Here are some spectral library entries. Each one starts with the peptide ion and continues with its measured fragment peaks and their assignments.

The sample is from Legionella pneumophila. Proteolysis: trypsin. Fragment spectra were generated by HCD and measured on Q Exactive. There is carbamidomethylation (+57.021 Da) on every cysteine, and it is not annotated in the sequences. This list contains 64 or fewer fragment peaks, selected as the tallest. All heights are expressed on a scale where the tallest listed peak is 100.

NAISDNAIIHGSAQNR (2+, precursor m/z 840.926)
- 1495.76/4 (y14)
- 1382.68/48 (y13)
- 1365.65/6 (y13-NH3)
- 1295.64/12 (y12)
- 1180.62/17 (y11)
- 1106.56/3 (b11)
- 1066.57/16 (y10)
- 1049.54/11 (b10)
- 1021.54/3 (a10)
- 995.54/37 (y9)
- 912.48/3 (b9)
- 895.45/3 (b9-NH3)
- 892.44/4
- 882.45/79 (y8)
- 832.41/31 (prec-NH3 2+)
- 831.92/8 (prec-H2O 2+)
- 823.90/6
- 823.41/4
- 799.39/10 (b8)
- 788.89/4
- 783.90/5 (y15 2+)
- 782.37/9 (b8-NH3)
- 769.37/100 (y7)
- 754.37/4
- 752.34/4 (y7-NH3)
- 748.38/17 (y14 2+)
- 739.87/3 (y14-NH3 2+)
- 691.84/22 (y13 2+)
- 686.31/24 (b7)
- 669.28/19 (b7-NH3)
- 668.30/4 (b7-H2O)
- 652.26/7
- 651.27/3
- 648.33/5 (y12 2+)
- 632.31/67 (y6)
- 615.28/3 (b6)
- 614.32/3
- 598.25/5 (b6-NH3)
- 590.81/15 (y11 2+)
- 575.29/11 (y5)
- 556.20/3
- 501.23/12 (b5)
- 488.26/8 (y4)
- 484.20/4 (b5-NH3)
- 483.22/4 (b5-H2O)
- 417.22/4 (y3)
- 388.15/10 (internal SDNA)
- 386.20/5 (b4)
- 385.19/4
- 376.17/4
- 358.16/5
- 316.15/3 (internal ISD)
- 299.17/40 (b3)
- 289.16/5 (y2)
- 282.14/6 (b3-NH3)
- 281.16/4 (b3-H2O)
- 271.18/4 (a3)
- 214.02/3
- 201.12/4 (internal IS)
- 186.09/49 (b2)
- 175.12/7 (y1)
- 158.09/21 (a2)
- 141.07/3
- 138.05/3
Confidence in the match: confident

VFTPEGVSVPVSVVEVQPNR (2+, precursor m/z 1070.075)
- 1791.96/5 (y17)
- 1508.85/6 (y14)
- 1451.73/6
- 1409.77/21 (y13)
- 1322.74/7 (y12)
- 1223.67/100 (y11)
- 1186.62/30
- 1027.55/9 (y9)
- 966.51/17
- 947.01/7 (y18 2+)
- 916.48/5 (b9)
- 898.47/6 (b9-H2O)
- 896.48/87 (y17 2+)
- 863.40/5
- 853.43/19
- 841.45/9 (y7)
- 754.36/12
- 748.37/9
- 742.38/8 (y6)
- 712.37/6 (b7-H2O)
- 699.37/5
- 670.34/6
- 660.37/8
- 652.33/7
- 613.34/7 (y5)
- 601.31/9
- 599.30/6
- 571.31/7
- 569.29/20 (internal PEGVSV)
- 551.28/16
- 541.30/10
- 514.27/12 (y4)
- 486.22/9
- 470.22/9 (internal PEGVS)
- 458.24/6
- 458.22/9
- 430.25/5
- 386.21/18 (y3)
- 383.19/26 (internal PEGV)
- 373.14/7
- 369.25/6
- 359.17/9
- 355.20/6
- 348.19/6 (b3)
- 341.25/5
- 326.24/8
- 302.10/5
- 300.16/8
- 284.12/7 (internal PEG)
- 270.18/8
- 247.14/13 (b2)
- 229.15/7
- 229.12/13 (internal VE)
- 228.13/7 (internal VQ)
- 227.18/7
- 219.15/8 (a2)
- 215.14/6
- 212.68/11
- 205.10/6
- 201.12/7 (internal VE-CO)
- 187.07/7 (internal EG)
- 173.09/6
- 136.08/11
- 120.08/10 (Imm-F)
Confidence in the match: confident